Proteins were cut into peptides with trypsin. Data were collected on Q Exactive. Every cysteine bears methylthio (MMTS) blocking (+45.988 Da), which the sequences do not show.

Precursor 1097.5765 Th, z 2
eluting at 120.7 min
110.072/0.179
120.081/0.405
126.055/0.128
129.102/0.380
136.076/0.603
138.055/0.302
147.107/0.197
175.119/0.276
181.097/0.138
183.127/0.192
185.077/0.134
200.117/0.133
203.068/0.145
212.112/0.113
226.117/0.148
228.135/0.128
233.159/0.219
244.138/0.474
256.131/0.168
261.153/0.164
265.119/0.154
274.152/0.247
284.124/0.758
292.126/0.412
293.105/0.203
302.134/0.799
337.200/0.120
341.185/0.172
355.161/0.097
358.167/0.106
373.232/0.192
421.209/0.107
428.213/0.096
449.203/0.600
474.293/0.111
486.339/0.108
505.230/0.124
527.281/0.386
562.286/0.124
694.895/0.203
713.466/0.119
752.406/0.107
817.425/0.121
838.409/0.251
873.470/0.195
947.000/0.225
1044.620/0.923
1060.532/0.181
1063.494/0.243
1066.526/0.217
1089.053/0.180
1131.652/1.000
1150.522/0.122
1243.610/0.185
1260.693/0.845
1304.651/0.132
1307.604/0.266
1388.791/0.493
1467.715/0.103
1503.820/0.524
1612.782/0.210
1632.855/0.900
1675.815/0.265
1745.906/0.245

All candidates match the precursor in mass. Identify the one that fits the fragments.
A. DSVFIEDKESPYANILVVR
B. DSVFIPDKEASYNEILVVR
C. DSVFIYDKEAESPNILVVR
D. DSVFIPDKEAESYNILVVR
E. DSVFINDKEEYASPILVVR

DSVFIEDKESPYANILVVR, labeled A. How many b and y ions match? 19 for A, 9 for B, 10 for C, 10 for D and 9 for E.

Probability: 0.99
Fragment matches: 1131.652 -> y10; 1044.620 -> y9; 1632.855 -> y14; 1260.693 -> y11; 302.134 -> b3; 284.124 -> b3-H2O; 136.076 -> immonium Y; 449.203 -> b4; 1503.820 -> y13; 1388.791 -> y12; 120.081 -> immonium F; 175.119 -> y1; 1063.494 -> b9; 947.000 -> y16++; 694.895 -> y12++; 873.470 -> y15++; 1089.053 -> p-NH3++; 203.068 -> b2; 228.135 -> int(NI); 505.230 -> int(FIED); 562.286 -> b5; 1150.522 -> b10; 713.466 -> y6; 486.339 -> y4; 752.406 -> y13++; 421.209 -> a4